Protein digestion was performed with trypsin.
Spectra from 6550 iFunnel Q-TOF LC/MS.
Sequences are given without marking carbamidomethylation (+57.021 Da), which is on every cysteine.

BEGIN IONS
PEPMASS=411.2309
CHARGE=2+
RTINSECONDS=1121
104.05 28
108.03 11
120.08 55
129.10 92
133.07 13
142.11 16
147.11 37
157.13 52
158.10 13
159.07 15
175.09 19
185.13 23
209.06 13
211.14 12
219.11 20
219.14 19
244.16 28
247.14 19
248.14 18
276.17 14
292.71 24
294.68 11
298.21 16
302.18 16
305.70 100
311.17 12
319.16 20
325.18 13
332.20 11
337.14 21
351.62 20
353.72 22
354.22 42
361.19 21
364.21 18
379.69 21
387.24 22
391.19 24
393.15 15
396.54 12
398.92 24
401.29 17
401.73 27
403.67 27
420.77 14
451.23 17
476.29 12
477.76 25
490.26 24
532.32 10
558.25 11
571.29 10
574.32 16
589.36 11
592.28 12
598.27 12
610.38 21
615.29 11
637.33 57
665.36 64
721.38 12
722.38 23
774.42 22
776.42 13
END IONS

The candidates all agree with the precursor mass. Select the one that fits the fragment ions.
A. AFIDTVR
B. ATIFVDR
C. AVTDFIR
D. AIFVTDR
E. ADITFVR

Option D, AIFVTDR. The matched b and y ions number 4 for A, 2 for B, 0 for C, 7 for D and 0 for E.

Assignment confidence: probable, 95%
Interpreted peaks:
120.08 immonium F
157.13 a(2)+
185.13 b(2)+
319.16 y(5)++
332.20 b(3)+
391.19 y(3)+
490.26 y(4)+
532.32 b(5)+
637.33 y(5)+